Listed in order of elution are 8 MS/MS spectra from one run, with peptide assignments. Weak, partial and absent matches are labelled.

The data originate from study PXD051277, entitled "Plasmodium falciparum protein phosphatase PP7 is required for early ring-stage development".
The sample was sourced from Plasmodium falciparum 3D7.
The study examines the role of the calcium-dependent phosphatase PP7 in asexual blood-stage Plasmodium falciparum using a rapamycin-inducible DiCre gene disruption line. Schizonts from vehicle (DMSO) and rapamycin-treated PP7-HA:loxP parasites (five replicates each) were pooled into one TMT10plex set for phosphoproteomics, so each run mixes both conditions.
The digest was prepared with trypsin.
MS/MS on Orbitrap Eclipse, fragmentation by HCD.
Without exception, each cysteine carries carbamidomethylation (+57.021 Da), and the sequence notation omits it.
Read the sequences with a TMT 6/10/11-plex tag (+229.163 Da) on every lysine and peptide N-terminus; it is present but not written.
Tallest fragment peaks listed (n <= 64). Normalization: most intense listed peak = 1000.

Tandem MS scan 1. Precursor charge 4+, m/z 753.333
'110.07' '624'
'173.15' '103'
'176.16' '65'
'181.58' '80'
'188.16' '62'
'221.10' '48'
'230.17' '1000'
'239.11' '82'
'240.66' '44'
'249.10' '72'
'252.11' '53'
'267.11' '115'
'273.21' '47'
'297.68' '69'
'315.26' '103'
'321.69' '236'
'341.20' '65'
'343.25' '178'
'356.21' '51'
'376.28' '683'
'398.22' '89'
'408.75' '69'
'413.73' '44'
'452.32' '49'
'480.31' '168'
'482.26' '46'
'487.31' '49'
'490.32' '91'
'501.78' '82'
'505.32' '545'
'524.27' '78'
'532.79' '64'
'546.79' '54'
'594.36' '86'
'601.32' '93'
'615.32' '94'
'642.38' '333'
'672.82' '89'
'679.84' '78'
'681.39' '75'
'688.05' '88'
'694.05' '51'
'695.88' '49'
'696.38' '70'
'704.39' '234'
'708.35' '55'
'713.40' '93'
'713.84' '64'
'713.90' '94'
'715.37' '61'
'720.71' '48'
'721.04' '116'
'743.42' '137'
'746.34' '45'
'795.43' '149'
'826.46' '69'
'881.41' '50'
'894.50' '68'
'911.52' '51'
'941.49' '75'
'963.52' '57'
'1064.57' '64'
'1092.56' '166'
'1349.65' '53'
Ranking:
1) IHNSNVS[Phospho]EHEGGSSNM[Oxidation]DM[Oxidation]THEK, 0.99
Chemical formula: C112[13C]8H191N34[15N]2O48PS2
Bonds covered: 10 of 21
Identified fragments: 110.07 imm. H; 221.10 internal-TH-H2O; 230.17 whole tag; 239.11 internal-TH; 240.66 b2^2; 249.10 internal-EH-H2O; 252.11 internal-HN; 267.11 internal-EH; 297.68 b3^2; 315.26 a1; 321.69 y3^2; 341.20 b4^2; 343.25 b1; 376.28 y1; 398.22 b5^2; 452.32 a2; 480.31 b2; 482.26 b7-H3PO4^2; 487.31 y2-H2O; 505.32 y2; 546.79 b8-H3PO4^2; 594.36 b3; 615.32 b9-H3PO4^2; 642.38 y3; 679.84 b10-H3PO4^2; 681.39 b4; 708.35 b11-H3PO4^2; 743.42 y4; 795.43 b5; 826.46 y5-CH4SO; 894.50 b6; 941.49 y6-CH4SO; 963.52 b7-H3PO4; 1092.56 b8-H3PO4

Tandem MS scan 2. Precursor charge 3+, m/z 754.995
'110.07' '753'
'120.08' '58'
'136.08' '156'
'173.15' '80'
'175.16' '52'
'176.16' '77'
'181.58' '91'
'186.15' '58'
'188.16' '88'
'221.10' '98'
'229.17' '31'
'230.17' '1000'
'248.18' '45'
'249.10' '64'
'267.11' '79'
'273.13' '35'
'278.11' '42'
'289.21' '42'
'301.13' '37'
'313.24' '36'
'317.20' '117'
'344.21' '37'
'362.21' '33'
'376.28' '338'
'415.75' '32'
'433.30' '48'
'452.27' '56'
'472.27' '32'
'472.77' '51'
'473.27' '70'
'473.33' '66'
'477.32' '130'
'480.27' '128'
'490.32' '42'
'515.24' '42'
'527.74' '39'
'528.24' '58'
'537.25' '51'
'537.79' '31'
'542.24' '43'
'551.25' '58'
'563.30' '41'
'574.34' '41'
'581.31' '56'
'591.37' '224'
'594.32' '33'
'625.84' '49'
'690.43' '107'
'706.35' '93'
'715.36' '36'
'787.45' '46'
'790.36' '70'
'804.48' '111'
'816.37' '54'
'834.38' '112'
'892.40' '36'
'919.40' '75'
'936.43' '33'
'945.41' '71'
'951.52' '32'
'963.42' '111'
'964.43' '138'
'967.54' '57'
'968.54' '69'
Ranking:
1) SYTS[Phospho]S[Phospho]DEHYNVNTK, 0.85
2) SYT[Phospho]SS[Phospho]DEHYNVNTK, 0.05
These differ only in where the modification sits.
Chemical formula: C85[13C]8H143N21[15N]2O38P2
Bonds covered: 9 of 13
Identified fragments for the leading candidate: 110.07 imm. H; 136.08 imm. Y; 230.17 whole tag; 289.21 a1; 317.20 b1; 376.28 y1; 452.27 a2; 477.32 y2; 480.27 b2; 563.30 b3-H2O; 574.34 y3-NH3; 581.31 b3; 591.37 y3; 690.43 y4; 787.45 y5-NH3; 804.48 y5; 967.54 y6; 968.54 y6 iso1

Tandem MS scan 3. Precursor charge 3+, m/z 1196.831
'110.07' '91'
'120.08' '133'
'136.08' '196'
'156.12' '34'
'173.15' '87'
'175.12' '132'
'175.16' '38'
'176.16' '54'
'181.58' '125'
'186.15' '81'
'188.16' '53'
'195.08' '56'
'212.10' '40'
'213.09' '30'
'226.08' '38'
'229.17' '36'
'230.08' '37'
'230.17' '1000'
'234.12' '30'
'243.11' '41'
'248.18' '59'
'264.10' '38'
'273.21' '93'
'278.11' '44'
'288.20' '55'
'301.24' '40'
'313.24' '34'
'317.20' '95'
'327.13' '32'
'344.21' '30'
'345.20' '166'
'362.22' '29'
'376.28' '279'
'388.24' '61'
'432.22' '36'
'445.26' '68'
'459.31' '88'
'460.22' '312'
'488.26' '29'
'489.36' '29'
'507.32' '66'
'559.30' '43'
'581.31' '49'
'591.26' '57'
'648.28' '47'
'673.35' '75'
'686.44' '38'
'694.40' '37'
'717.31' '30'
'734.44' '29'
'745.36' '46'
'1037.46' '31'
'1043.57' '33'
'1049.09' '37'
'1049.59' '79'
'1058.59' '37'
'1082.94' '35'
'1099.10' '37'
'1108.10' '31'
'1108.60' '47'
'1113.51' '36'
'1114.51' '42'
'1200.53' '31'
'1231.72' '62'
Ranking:
1) DDMGS[Phospho]NQESRDYNYYDENSM[Oxidation]DNIMK, 0.50
2) DDMGSNQES[Phospho]RDYNYYDENSM[Oxidation]DNIMK, 0.15
3) DDMGSNQESRDYNYYDENS[Phospho]M[Oxidation]DNIMK, 0.10
4) DDMGSNQESRDY[Phospho]NYYDENSM[Oxidation]DNIMK, 0.05
5) other, 0.20
These differ only in where the modification sits.
Identified fragments for the leading candidate: 136.08 imm. Y; 230.17 whole tag; 317.20 a1; 345.20 b1; 376.28 y1; 460.22 b2; 507.32 y2; 591.26 b3; 648.28 b4; 717.31 b5-H3PO4; 734.44 y4; 1082.94 b16-H3PO4^2

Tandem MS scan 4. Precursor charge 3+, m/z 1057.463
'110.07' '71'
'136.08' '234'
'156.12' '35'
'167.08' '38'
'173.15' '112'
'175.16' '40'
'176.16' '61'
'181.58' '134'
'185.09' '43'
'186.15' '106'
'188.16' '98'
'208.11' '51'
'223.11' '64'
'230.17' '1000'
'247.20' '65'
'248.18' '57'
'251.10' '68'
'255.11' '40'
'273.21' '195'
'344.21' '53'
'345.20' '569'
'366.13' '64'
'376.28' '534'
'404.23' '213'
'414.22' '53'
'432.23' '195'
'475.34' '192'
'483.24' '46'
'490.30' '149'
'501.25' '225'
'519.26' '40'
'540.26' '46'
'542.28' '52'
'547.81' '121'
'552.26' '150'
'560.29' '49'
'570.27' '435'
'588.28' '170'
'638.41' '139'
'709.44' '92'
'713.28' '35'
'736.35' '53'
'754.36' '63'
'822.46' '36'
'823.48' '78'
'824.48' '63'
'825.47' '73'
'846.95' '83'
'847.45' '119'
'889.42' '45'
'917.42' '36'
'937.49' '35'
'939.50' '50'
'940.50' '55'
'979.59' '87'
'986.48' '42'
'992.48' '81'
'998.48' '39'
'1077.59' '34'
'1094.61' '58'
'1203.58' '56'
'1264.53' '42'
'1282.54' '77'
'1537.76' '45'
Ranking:
1) DSSS[Phospho]PSY[Phospho]SYDINQQDDRNAYVK, 0.30
2) DSSS[Phospho]PSYS[Phospho]YDINQQDDRNAYVK, 0.25
3) DSSS[Phospho]PS[Phospho]YSYDINQQDDRNAYVK, 0.25
4) DSSS[Phospho]PSYSY[Phospho]DINQQDDRNAYVK, 0.10
These differ only in where the modification sits.
Identified fragments for the leading candidate: 136.08 imm. Y; 167.08 internal-PS-H2O; 185.09 internal-PS; 223.11 internal-SY-CO; 230.17 whole tag; 251.10 internal-SY; 345.20 b1; 366.13 internal-SYD; 376.28 y1; 404.23 a2; 414.22 b2-H2O; 432.23 b2; 475.34 y2; 490.30 y6^2; 501.25 b3-H2O; 519.26 b3; 547.81 y7^2; 588.28 b4-H3PO4; 638.41 y3; 709.44 y4; 823.48 y5; 846.95 y12^2; 847.45 y12^2 iso1; 979.59 y6; 1077.59 y7-NH3; 1094.61 y7

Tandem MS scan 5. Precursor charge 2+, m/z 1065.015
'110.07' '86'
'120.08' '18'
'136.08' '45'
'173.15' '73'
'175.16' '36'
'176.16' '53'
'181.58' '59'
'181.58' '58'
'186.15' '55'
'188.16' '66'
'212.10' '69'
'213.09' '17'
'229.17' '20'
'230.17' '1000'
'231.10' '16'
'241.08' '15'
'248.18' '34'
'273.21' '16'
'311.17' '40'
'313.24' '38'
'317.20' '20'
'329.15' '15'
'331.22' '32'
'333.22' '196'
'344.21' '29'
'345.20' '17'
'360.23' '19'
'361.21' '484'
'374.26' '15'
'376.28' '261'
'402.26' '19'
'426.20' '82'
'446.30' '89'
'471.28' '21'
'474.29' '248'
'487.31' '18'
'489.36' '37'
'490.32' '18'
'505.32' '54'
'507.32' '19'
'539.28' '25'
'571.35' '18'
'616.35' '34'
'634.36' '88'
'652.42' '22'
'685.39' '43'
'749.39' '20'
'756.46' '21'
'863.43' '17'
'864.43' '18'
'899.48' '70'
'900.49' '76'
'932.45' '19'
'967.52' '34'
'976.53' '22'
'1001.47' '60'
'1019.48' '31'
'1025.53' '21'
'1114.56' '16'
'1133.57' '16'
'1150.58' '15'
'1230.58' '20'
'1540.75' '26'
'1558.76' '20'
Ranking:
1) MLPNVDISS[Phospho]NDEEK, 0.70
2) MLPNVDIS[Phospho]SNDEEK, 0.25
These differ only in where the modification sits.
Identified fragments for the leading candidate: 230.17 whole tag; 311.17 internal-PNV; 329.15 internal-NVD; 333.22 a1; 361.21 b1; 376.28 y1; 426.20 internal-PNVD; 446.30 a2; 474.29 b2; 487.31 y2-H2O; 505.32 y2; 539.28 internal-PNVDI; 571.35 b3; 616.35 y3-H2O; 634.36 y3; 685.39 b4; 749.39 y4; 863.43 y5; 864.43 y5 iso1; 899.48 b6; 900.49 b6 iso1; 932.45 y6-H3PO4; 1019.48 y7-H3PO4

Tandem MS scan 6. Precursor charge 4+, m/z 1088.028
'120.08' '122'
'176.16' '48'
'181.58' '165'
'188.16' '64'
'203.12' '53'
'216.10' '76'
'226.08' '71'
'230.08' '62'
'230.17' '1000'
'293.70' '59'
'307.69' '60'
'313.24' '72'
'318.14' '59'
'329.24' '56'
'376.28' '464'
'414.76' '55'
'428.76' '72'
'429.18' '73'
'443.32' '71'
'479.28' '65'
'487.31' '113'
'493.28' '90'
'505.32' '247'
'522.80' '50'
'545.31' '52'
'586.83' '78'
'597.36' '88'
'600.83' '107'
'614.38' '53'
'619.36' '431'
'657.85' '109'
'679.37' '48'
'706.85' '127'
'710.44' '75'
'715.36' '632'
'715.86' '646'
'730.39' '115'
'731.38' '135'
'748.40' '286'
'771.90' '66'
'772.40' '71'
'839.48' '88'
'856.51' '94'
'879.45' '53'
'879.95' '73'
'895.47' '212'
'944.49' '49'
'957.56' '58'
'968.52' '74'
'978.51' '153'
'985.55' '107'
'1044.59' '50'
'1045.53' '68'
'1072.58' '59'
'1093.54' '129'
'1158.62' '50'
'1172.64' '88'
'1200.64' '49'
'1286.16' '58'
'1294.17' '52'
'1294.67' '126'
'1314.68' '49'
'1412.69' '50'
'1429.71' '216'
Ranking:
1) VREIEESQNDITNVKEEDTIDNQDT[Phospho]FENEK, 0.98
Chemical formula: C171[13C]12H294N44[15N]3O72P
Bonds covered: 16 of 29
Identified fragments: 120.08 imm. F; 216.10 internal-SQ; 230.08 internal-ND; 230.17 whole tag; 307.69 b3^2; 329.24 b1; 376.28 y1; 428.76 b5^2; 487.31 y2-H2O; 493.28 b6^2; 505.32 y2; 597.36 b3-NH3; 600.83 b8^2; 614.38 b3; 619.36 y3; 657.85 b9^2; 706.85 b10-NH3^2; 710.44 b4-NH3; 715.36 b10^2; 715.86 b10^2 iso1; 730.39 y4-H2O; 731.38 y4-NH3; 748.40 y4; 771.90 b11^2; 772.40 b11^2 iso1; 839.48 b5-NH3; 856.51 b5; 879.45 b13^2; 879.95 b13^2 iso1; 895.47 y5; 957.56 a6; 968.52 b6-NH3; 978.51 y6-H3PO4; 985.55 b6; 1044.59 a7; 1072.58 b7; 1093.54 y7-H3PO4; 1200.64 b8; 1294.17 b18^2; 1294.67 b18^2 iso1; 1314.68 b9; 1412.69 b10-NH3; 1429.71 b10

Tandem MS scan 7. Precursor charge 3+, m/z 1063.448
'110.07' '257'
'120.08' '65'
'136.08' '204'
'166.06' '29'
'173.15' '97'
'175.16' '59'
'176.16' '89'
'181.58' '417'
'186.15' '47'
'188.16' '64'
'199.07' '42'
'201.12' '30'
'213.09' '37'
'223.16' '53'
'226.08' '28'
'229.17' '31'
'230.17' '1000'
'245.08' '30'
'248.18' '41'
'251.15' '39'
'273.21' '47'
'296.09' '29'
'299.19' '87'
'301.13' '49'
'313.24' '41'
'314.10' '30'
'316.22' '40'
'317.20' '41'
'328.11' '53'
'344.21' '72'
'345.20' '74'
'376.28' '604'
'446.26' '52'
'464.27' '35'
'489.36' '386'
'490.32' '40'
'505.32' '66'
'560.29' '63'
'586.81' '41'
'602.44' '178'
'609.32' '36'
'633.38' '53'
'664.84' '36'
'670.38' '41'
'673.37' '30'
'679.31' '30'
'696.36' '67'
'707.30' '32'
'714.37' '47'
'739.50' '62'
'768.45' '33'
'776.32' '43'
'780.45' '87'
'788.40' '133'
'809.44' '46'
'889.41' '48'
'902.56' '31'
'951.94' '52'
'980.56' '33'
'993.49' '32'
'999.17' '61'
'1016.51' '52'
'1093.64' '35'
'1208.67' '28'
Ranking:
1) S[Phospho]FYSIYDDT[Phospho]DEDEDSDYHILK, 0.25
2) S[Phospho]FYSIYDDTDEDEDS[Phospho]DYHILK, 0.25
3) S[Phospho]FYSIY[Phospho]DDTDEDEDSDYHILK, 0.25
4) other, 0.25
These differ only in where the modification sits.
Identified fragments for the leading candidate: 110.07 imm. H; 120.08 imm. F; 136.08 imm. Y; 230.17 whole tag; 376.28 y1; 446.26 b2-H3PO4; 489.36 y2; 602.44 y3; 609.32 b3-H3PO4; 679.31 a3; 696.36 b4-H3PO4; 707.30 b3; 739.50 y4; 776.32 b4-H2O; 809.44 b5-H3PO4; 889.41 b5-H2O; 902.56 y5

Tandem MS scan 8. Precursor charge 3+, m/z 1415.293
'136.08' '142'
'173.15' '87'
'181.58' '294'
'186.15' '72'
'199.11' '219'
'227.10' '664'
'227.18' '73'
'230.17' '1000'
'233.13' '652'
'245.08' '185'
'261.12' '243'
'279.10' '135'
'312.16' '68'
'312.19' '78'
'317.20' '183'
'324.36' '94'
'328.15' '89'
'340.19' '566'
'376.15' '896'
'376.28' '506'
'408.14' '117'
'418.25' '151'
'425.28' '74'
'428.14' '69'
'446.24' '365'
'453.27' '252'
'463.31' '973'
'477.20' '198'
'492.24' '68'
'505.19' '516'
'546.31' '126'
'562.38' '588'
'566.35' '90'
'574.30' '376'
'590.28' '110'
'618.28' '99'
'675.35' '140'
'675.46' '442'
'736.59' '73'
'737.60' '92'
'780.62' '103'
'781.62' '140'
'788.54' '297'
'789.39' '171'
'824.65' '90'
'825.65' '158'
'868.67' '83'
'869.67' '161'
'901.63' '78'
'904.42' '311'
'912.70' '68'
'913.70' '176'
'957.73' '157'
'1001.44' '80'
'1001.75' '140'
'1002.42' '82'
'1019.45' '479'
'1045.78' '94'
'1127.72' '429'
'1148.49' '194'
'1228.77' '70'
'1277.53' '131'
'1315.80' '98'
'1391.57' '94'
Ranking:
1) SEQTNDDEENS[Phospho]DT[Phospho]DNDLPYDEISTPEILLVSK, 0.35
2) SEQTNDDEENS[Phospho]DTDNDLPY[Phospho]DEISTPEILLVSK, 0.25
3) SEQTNDDEENSDT[Phospho]DNDLPY[Phospho]DEISTPEILLVSK, 0.15
4) SEQTNDDEENS[Phospho]DTDNDLPYDEIS[Phospho]TPEILLVSK, 0.05
5) other, 0.20
These differ only in where the modification sits.
Identified fragments for the leading candidate: 136.08 imm. Y; 199.11 internal-TP; 227.10 internal-PE; 227.18 internal-IL; 230.17 whole tag; 233.13 internal-PY-CO; 245.08 internal-DE; 261.12 internal-PY; 279.10 internal-YD; 317.20 b1; 328.15 internal-TPE; 340.19 internal-PEI; 376.15 internal-PYD; 376.28 y1; 408.14 internal-YDE; 418.25 a2; 446.24 b2; 453.27 internal-PEIL; 463.31 y2; 505.19 internal-PYDE; 546.31 a3; 562.38 y3; 566.35 internal-PEILL; 574.30 b3; 618.28 internal-PYDEI; 675.35 b4; 675.46 y4; 788.54 y5; 789.39 b5; 901.63 y6; 904.42 b6; 1001.44 b7-H2O; 1002.42 b7-NH3; 1019.45 b7; 1127.72 y8; 1148.49 b8; 1228.77 y9; 1277.53 b9; 1315.80 y10; 1391.57 b10